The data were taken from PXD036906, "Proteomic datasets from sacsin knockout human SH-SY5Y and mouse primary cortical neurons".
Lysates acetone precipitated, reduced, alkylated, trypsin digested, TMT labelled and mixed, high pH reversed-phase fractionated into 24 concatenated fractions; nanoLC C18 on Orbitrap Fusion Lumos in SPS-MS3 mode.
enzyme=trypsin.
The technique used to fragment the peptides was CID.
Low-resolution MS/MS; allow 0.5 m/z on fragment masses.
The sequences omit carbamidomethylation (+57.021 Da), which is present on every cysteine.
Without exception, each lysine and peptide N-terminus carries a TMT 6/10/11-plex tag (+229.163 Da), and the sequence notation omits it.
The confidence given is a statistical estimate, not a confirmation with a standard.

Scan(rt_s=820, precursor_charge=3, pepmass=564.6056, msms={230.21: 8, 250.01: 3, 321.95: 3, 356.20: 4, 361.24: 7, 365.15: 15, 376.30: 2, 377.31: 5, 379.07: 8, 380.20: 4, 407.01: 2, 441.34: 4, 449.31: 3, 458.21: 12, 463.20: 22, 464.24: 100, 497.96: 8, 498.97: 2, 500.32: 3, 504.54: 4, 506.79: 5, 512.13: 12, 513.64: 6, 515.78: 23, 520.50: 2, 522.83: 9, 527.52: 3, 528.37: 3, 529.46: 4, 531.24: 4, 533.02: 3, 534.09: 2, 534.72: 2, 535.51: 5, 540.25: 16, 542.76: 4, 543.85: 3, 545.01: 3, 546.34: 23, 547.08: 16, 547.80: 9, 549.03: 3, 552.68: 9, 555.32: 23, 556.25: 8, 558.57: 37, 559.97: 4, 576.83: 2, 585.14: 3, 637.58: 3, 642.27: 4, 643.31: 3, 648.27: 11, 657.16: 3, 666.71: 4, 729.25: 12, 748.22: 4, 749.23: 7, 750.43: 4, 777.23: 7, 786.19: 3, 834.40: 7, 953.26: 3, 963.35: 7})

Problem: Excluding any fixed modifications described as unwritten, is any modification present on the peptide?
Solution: No, none.

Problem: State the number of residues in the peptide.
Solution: 14 residues.

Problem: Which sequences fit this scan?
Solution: TTTDEGESGSHSVR
Confidence in the match: very strong

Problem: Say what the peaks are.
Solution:
y3	361.24
y7^2+	365.15
y9^2+	458.21
y10^2+	522.83
precursor-H2O^3+	558.57
y5	585.14
y6	642.27
b4	648.27
y7	729.25
b5	777.23
b6	834.40
b7	963.35

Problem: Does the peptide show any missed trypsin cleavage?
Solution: It has none.

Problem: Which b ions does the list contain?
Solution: b4, b5, b6 and b7.

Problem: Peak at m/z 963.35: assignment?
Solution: At m/z 963.35: b7, corresponding to the first 7 residues (TTTDEGE), charge 1+.